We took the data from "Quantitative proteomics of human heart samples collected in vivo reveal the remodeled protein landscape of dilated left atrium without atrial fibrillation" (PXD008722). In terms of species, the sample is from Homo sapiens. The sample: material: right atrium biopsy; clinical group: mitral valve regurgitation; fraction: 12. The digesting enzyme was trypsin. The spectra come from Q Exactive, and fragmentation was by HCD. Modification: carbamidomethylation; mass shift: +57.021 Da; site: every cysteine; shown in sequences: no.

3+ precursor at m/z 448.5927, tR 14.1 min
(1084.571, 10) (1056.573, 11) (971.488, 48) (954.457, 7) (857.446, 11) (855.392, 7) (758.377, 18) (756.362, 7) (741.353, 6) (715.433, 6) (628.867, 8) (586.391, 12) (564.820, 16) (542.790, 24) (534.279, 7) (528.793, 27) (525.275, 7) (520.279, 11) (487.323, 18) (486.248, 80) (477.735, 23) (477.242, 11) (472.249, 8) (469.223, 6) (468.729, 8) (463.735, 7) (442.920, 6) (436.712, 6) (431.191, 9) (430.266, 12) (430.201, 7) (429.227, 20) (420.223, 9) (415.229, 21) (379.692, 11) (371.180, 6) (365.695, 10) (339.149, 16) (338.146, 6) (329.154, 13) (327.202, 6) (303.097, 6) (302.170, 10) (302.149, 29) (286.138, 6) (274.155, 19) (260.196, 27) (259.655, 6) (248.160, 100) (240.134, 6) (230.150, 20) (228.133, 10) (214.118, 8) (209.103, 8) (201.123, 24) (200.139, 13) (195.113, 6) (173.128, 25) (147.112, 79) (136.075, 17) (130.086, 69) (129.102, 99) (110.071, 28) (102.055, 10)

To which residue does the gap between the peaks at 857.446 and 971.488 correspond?
Observed difference: 114.042. Matching residue: asparagine (N). Residue mass: 114.043.

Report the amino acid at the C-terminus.
K = lysine.

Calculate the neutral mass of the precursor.
The value is 1342.756 Da, the product of (m/z − 1.00728) and 3.

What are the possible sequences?
SKREQEVNILK
How sure: 0.99
Not ruled out: none

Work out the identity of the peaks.
102.055 is imm. E; 129.102 is y1-H2O; 130.086 is y1-NH3; 147.112 is y1; 200.139 is internal-NI-CO; 214.118 is internal-VN; 228.133 is internal-NI; 260.196 is y2; 327.202 is internal-VNI; 371.180 is b6-NH3^2+; 379.692 is b6^2+; 420.223 is b7-H2O^2+; 429.227 is b7^2+; 442.920 is parent-NH3^3+; 477.242 is b8-H2O^2+; 477.735 is b8-NH3^2+; 486.248 is b8^2+; 487.323 is y4; 534.279 is b9-NH3^2+; 542.790 is b9^2+; 564.820 is y9^2+; 586.391 is y5; 628.867 is y10^2+; 715.433 is y6; 741.353 is b6-NH3; 758.377 is b6; 857.446 is b7; 954.457 is b8-NH3; 971.488 is b8; 1056.573 is a9; 1084.571 is b9

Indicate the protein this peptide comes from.
Myosin-9 (MYH9, P35579), residues 1163 to 1173.

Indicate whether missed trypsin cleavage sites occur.
2; cleavage was missed after K2 and R3.

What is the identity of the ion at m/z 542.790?
m/z 542.790 is assigned as b9^2+, that is, the first 9 residues (SKREQEVNI), charge 2+.

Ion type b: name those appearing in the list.
b6, b7, b8 and b9.